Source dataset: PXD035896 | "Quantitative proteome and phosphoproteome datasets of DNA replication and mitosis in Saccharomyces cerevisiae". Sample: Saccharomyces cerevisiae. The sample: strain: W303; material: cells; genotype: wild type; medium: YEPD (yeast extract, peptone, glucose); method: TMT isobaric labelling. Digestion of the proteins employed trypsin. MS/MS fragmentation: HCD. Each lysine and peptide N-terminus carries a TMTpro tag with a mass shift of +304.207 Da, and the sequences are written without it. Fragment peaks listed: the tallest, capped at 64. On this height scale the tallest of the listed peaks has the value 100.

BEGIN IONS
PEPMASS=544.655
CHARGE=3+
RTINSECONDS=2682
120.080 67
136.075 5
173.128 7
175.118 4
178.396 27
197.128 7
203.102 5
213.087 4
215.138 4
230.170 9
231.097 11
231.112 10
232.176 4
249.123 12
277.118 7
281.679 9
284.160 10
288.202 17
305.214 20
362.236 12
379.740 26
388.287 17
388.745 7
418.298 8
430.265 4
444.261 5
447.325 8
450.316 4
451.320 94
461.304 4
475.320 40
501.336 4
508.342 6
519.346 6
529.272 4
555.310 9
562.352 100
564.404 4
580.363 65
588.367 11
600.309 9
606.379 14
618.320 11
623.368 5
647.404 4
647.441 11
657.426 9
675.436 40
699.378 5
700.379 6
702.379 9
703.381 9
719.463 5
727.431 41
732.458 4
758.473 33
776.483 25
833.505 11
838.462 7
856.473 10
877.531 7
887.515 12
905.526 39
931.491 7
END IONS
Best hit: GISLTEFEK (very strong)
PTMs: only the fixed ones
Calculated monoisotopic mass: 1630.9427 Da
Intensity explained: 69%
Source protein: Uncharacterized protein YDL157C, mitochondrial (YDL157C, Q12082)
Precursor neutral mass: 1630.943 Da
Order not fixed by the main ion series: none
Ions assigned:
451.320  y1+
580.363  y2+
727.431  y3+
856.473  y4+
362.236  b1+
475.320  b2+
562.352  b3+
675.436  b4+
776.483  b5+
905.526  b6+
281.679  y2-H2O++
838.462  y4-H2O+
657.426  b4-H2O+
758.473  b5-H2O+
887.515  b6-H2O+
447.325  a2+
647.441  a4+
877.531  a6+
197.128  LT-H2O internal
203.102  TE-CO internal
213.087  TE-H2O internal
215.138  LT internal
231.097  TE internal
249.123  EF-CO internal
277.118  EF internal
120.080  imm. F
305.214  whole tag